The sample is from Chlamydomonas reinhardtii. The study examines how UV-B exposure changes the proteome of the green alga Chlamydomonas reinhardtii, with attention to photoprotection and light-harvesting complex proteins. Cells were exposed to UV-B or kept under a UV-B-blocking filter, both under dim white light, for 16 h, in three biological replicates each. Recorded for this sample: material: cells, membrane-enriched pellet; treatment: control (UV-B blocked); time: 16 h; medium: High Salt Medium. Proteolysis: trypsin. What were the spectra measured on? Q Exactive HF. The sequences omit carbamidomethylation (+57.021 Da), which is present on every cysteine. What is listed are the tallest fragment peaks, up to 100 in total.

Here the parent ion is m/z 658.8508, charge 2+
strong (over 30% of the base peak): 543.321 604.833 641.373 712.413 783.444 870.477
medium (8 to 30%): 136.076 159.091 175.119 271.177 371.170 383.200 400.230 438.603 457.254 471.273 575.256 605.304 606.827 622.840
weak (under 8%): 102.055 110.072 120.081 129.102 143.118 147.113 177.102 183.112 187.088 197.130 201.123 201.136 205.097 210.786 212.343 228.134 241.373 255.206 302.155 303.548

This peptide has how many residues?
13 amino acid residues.

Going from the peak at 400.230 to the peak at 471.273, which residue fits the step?
Gap 71.043: alanine (A), residue mass 71.037.

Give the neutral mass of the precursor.
1315.687 Da = 2 × (m/z − 1.00728).

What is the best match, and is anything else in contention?
- GFELSAAGLAPQR, probability 99%

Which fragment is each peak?
175.119: y1, 400.230: y3, 471.273: y4, 641.373: y6, 712.413: y7, 783.444: y8, 870.477: y9, 205.097: b2, 383.200: y3-NH3, 187.088: b2-H2O, 177.102: a2, 183.112: internal LS-H2O, 201.123: internal LS, 102.055: E immonium, 120.081: F immonium

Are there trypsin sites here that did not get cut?
None.

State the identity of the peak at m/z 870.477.
That's y9 at m/z 870.477, in other words the last 9 residues (SAAGLAPQR), charge 1+.

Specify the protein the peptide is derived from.
MYND-type domain-containing protein (CHLRE_06g298600v5, A0A2K3DQT1), residues 305 to 317.